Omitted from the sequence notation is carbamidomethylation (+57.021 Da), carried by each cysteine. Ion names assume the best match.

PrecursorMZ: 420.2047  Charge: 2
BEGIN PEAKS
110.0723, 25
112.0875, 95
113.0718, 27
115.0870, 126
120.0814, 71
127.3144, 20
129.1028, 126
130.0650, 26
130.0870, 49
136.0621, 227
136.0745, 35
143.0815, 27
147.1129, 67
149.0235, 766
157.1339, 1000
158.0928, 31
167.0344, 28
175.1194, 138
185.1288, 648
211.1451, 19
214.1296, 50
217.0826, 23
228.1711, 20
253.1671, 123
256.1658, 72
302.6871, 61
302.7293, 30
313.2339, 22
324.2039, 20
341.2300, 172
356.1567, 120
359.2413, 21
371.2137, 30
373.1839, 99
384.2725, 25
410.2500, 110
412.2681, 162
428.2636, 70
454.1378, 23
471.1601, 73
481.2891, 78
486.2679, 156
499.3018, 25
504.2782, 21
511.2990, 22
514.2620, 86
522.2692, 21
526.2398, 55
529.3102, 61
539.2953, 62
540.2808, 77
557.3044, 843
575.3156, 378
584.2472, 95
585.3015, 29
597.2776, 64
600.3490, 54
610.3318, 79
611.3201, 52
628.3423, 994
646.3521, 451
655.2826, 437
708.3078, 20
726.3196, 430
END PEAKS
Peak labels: 147.11 is y1 | 655.28 is y5 | 726.32 is y6 | 185.13 is b2 | 129.10 is y1-18 | 130.09 is y1-17 | 557.30 is y5-98 | 628.34 is y6-98 | 708.31 is y6-18 | 157.13 is a2 | 371.21 is precursor-98(2+)
What it could be: {"IAQVNS[Phospho]K": "99%"}
Modified residues: phosphorylation on S6
Molecular formula: C32H59N10O14P
Calculated mass: 838.3950 Da
Mass error: -0.2 ppm
Intensity explained: 49%
Residues whose order the peaks leave open: Q3-S6

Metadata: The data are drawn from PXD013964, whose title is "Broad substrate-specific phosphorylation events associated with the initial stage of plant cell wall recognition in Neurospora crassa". The sample was sourced from Neurospora crassa. The measurements were made on Q Exactive.